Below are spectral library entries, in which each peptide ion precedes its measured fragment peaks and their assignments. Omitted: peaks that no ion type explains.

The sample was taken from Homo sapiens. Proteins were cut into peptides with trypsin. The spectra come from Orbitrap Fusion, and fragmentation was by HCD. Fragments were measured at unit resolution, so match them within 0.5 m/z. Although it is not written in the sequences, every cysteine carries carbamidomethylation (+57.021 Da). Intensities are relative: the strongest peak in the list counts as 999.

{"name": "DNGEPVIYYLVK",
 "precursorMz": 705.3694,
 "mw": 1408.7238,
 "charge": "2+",
 "peaks": [[147.09, 197, "y1"], [212.09, 184, "b2-H2O"], [230.07, 603, "b2"], [269.02, 166, "b3-H2O"], [287.15, 448, "b3"], [359.22, 147, "y3"], [388.19, 117, "a4"], [496.20, 104, "b5-NH3"], [522.42, 225, "y4"], [668.39, 189, "y5-NH3"], [685.39, 267, "y5"], [686.33, 113, "y5 iso1"], [798.44, 285, "y6"], [799.46, 121, "y6 iso1"], [994.56, 999, "y8"], [995.55, 523, "y8 iso1"], [1180.66, 154, "y10"], [1235.66, 106, "a11"]]}
Assignment confidence: almost certain